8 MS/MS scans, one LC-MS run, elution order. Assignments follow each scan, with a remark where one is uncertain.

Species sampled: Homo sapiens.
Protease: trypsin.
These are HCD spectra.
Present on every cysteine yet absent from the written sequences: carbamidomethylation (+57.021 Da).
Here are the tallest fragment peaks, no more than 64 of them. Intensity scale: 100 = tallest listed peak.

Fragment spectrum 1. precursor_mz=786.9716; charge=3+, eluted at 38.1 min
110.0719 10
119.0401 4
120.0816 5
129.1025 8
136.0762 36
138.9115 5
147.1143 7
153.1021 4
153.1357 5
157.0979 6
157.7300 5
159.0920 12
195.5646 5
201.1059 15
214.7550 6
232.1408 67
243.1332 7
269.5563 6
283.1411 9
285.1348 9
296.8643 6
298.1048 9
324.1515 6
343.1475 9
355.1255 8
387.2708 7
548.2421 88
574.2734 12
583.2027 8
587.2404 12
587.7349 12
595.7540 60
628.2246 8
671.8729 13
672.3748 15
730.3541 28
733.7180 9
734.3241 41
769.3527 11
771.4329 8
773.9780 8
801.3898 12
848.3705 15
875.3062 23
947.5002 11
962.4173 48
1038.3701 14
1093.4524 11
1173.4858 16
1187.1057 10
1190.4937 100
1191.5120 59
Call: EDQEGSGGDYMPMNNWGSGN[+0.9840]GR
Assignment confidence: 0.90
Peaks accounted for:
136.0762 immonium Y
159.0920 immonium W
232.1408 y2
343.1475 internal-PMN
355.1255 b3-H2O
548.2421 y6
587.2404 y11-NH3++
595.7540 y11++
628.2246 b6-H2O
734.3241 y7
848.3705 y8
875.3062 b9
962.4173 y9
1038.3701 b10
1093.4524 y10
1173.4858 y11-NH3
1190.4937 y11

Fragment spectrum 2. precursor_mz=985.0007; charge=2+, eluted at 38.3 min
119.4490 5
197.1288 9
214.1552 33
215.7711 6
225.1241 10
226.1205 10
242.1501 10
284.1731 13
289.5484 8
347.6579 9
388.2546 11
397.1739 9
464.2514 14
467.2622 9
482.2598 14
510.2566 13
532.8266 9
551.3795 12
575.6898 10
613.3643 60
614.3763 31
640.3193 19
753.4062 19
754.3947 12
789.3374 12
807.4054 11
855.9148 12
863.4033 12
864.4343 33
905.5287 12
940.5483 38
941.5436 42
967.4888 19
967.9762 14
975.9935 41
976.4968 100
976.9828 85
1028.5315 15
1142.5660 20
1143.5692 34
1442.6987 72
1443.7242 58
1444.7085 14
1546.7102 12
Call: QIDGIGSGVNFQLNNQHK
Assignment confidence: 0.90
Peaks accounted for:
214.1552 a2
225.1241 b2-NH3
242.1501 b2
284.1731 y2
397.1739 b4-NH3
510.2566 b5-NH3
640.3193 y5
753.4062 y6
855.9148 y16-NH3++
864.4343 y16++
975.9935 p-H2O++
976.4968 p-NH3++
1028.5315 y8
1142.5660 y9
1442.6987 y13
1443.7242 b14

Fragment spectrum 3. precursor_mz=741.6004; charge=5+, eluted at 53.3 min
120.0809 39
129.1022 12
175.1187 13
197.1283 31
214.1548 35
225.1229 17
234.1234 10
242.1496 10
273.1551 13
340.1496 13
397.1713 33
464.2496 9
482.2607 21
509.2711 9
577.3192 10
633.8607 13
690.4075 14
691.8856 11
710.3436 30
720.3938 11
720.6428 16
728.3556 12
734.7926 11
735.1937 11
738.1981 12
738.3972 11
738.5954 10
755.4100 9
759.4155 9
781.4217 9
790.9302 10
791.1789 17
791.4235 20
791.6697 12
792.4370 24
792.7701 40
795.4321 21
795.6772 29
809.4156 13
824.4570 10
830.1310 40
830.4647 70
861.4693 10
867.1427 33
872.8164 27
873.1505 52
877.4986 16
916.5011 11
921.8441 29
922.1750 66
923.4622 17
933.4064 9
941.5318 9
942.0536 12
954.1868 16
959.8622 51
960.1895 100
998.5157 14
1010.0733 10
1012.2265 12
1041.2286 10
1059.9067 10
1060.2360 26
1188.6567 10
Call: QIDGIGSGVNFQLNNQHKFNILILYSTTRKER
Assignment confidence: 0.90
Peaks accounted for:
120.0809 immonium F
175.1187 y1
214.1548 a2
225.1229 b2-NH3
242.1496 b2
340.1496 b3-NH3
397.1713 b4-NH3
509.2711 b5-H2O
577.3192 y9++
633.8607 y10++
690.4075 y11++
710.3436 b8-H2O
728.3556 b8
738.1981 p-NH3^5
738.3972 p-NH3^5 iso1
738.5954 p-NH3^5 iso2
792.4370 y19+++
792.7701 y19+++ iso1
809.4156 b9-H2O
830.1310 y20+++
830.4647 y20+++ iso1
872.8164 y21+++
873.1505 y21+++ iso1
921.8441 y22+++
922.1750 y22+++ iso1
923.4622 b10-H2O
959.8622 y23+++
960.1895 y23+++ iso1
1010.0733 y16++
1059.9067 y27+++
1060.2360 y27+++ iso1

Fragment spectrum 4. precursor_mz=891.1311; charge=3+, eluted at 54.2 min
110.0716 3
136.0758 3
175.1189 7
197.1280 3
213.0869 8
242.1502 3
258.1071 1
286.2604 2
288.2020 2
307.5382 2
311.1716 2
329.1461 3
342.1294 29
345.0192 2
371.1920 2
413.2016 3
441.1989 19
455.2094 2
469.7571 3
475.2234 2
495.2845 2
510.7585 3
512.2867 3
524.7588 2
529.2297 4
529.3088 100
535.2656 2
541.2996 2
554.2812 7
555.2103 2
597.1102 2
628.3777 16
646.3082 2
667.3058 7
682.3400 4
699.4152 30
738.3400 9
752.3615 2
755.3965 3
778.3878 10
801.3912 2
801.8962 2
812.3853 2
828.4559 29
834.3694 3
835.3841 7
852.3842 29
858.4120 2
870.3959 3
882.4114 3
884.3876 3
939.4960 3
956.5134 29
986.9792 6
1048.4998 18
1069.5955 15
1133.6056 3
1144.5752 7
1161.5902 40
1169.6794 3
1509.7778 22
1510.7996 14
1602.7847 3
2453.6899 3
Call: ETDAHLANPVLPDEVLQEAVPGSIR at M+1
Assignment confidence: 0.90
Peaks accounted for:
110.0716 immonium H
175.1189 y1
197.1280 internal-PV
213.0869 b2-H2O
242.1502 internal-LQ
258.1071 internal-QE
288.2020 y2
311.1716 internal-NPV
329.1461 internal-QEA
342.1294 internal-PDE
371.1920 internal-LQE
441.1989 internal-PDEV
455.2094 internal-LPDE
469.7571 y9-H2O++
475.2234 b9++
512.2867 y5-NH3
524.7588 b10++
529.3088 y5
554.2812 internal-PDEVL
628.3777 y6
667.3058 b6
682.3400 internal-PDEVLQ
699.4152 y7
738.3400 b7
755.3965 y14++
801.3912 b15++
801.8962 b15++ iso1
828.4559 y8
834.3694 b8-H2O
852.3842 b8
939.4960 y9-NH3
956.5134 y9
1048.4998 b10
1069.5955 y10
1144.5752 b11-NH3
1161.5902 b11
1509.7778 y14

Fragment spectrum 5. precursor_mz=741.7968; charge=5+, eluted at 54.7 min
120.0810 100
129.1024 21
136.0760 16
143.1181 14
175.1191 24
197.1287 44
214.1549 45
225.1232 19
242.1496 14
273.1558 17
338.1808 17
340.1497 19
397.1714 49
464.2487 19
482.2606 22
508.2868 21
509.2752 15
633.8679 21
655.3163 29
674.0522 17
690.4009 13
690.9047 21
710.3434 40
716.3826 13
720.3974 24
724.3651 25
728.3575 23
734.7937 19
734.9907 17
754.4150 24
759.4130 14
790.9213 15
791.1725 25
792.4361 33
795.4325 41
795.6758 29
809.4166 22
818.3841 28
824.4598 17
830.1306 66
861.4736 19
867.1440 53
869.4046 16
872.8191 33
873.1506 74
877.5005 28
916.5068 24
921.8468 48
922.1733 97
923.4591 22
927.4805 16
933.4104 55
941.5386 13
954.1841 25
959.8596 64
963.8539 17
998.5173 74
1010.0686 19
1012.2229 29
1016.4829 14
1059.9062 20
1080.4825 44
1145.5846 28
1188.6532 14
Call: QIDGIGSGVNFQLNN[+0.9840]QHKFNILILYSTTRKER
Assignment confidence: 0.30
Could also be: QIDGIGSGVNFQLN[+0.9840]NQHKFNILILYSTTRKER (0.30); QIDGIGSGVNFQLNNQ[+0.9840]HKFNILILYSTTRKER (0.15); QIDGIGSGVNFQ[+0.9840]LNNQHKFNILILYSTTRKER (0.05)
Peaks accounted for, assuming the first:
120.0810 immonium F
136.0760 immonium Y
175.1191 y1
214.1549 a2
225.1232 b2-NH3
242.1496 b2
340.1497 b3-NH3
397.1714 b4-NH3
509.2752 b5-H2O
633.8679 y10++
690.4009 y11++
690.9047 y11++ iso1
710.3434 b8-H2O
728.3575 b8
809.4166 b9-H2O
873.1506 y21+++
877.5005 y7
922.1733 y22+++
923.4591 b10-H2O
941.5386 y15++
1010.0686 y16++
1012.2229 y25+++
1188.6532 y19++

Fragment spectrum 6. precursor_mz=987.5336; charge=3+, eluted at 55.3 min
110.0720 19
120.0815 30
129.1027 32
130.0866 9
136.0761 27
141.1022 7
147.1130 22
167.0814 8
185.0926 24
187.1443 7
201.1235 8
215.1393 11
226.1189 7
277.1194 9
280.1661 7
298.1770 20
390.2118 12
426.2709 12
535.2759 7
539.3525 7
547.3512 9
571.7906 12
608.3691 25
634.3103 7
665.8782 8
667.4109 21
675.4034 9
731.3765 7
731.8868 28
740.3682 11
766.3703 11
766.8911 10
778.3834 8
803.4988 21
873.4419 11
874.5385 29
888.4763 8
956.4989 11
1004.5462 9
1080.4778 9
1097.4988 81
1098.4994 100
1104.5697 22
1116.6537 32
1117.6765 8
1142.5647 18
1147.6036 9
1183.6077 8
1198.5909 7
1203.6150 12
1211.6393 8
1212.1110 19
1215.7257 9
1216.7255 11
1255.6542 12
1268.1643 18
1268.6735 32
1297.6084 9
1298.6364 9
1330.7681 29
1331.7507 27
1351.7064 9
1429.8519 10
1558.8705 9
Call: PSIKLQSSDGEIFEVDVEIAKQSVTIK
Assignment confidence: 0.99
Peaks accounted for:
120.0815 immonium F
129.1027 y1-H2O
130.0866 y1-NH3
147.1130 y1
167.0814 b2-H2O
185.0926 b2
187.1443 internal-TI-CO
201.1235 internal-SI
215.1393 internal-TI
277.1194 internal-FE
280.1661 b3-H2O
298.1770 b3
426.2709 b4
539.3525 b5
547.3512 y5
571.7906 b11++
608.3691 y11++
665.8782 y12++
667.4109 b6
675.4034 y6
766.3703 b14++
803.4988 y7
873.4419 b16++
874.5385 y8
888.4763 y24+++
956.4989 b9
1116.6537 y10
1142.5647 b11
1147.6036 y21++
1211.6393 y22++
1215.7257 y11
1216.7255 y11 iso1
1255.6542 b12
1268.1643 y23++
1268.6735 y23++ iso1
1330.7681 y12
1429.8519 y13
1558.8705 y14

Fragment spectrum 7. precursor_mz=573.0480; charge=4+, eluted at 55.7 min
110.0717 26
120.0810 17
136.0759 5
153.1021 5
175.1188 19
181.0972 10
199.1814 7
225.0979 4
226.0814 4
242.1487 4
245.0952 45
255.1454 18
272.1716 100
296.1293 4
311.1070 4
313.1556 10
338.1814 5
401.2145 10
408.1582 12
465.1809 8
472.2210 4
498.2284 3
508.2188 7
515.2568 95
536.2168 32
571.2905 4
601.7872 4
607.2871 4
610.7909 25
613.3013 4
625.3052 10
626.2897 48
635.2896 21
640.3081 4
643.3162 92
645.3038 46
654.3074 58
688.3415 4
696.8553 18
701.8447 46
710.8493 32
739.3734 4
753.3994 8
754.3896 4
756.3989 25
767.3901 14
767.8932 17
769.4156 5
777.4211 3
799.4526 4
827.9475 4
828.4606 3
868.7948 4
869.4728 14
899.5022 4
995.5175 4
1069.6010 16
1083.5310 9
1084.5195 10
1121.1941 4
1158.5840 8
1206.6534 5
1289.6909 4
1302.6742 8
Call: PM[+15.9949]YGAVTSFLHSLIIQNEPR
Assignment confidence: 0.99
Peaks accounted for:
110.0717 immonium H
120.0810 immonium F
136.0759 immonium Y
175.1188 y1
181.0972 b2-CH4SO
225.0979 internal-HS
242.1487 internal-IQ
245.0952 b2
255.1454 y2-NH3
272.1716 y2
311.1070 internal-M[+15.9949]Y
313.1556 y5-H2O++
338.1814 internal-LHS
401.2145 y3
408.1582 b3
465.1809 b4
472.2210 b5-CH4SO
498.2284 y4-NH3
508.2188 a5
515.2568 y4
536.2168 b5
571.2905 b6-CH4SO
601.7872 b11-H2O++
607.2871 a6
610.7909 b11++
625.3052 y5-H2O
626.2897 y5-NH3
635.2896 b6
643.3162 y5
645.3038 b12-H2O++
654.3074 b12++
701.8447 b13-H2O++
710.8493 b13++
739.3734 y6-NH3
756.3989 y6
767.3901 b14++
767.8932 b14++ iso1
777.4211 y13++
827.9475 y14++
1069.6010 y9
1206.6534 y10

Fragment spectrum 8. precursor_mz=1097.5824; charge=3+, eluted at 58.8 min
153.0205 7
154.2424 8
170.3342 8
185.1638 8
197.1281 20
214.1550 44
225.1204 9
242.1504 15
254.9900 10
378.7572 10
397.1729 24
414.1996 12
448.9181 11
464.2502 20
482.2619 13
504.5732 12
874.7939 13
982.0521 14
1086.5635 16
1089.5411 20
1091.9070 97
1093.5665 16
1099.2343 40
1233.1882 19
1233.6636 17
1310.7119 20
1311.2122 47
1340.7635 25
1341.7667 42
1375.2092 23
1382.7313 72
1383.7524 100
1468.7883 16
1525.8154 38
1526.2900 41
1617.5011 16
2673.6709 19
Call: QIDGIGSGVNFQLNNQHKFNILILYSTTR
Assignment confidence: 0.60
Peaks accounted for:
214.1550 a2
225.1204 b2-NH3
242.1504 b2
397.1729 b4-NH3
414.1996 b4
464.2502 y4
1091.9070 p-NH3+++
1310.7119 y22++
1311.2122 y22++ iso1
1340.7635 y11
1382.7313 y24++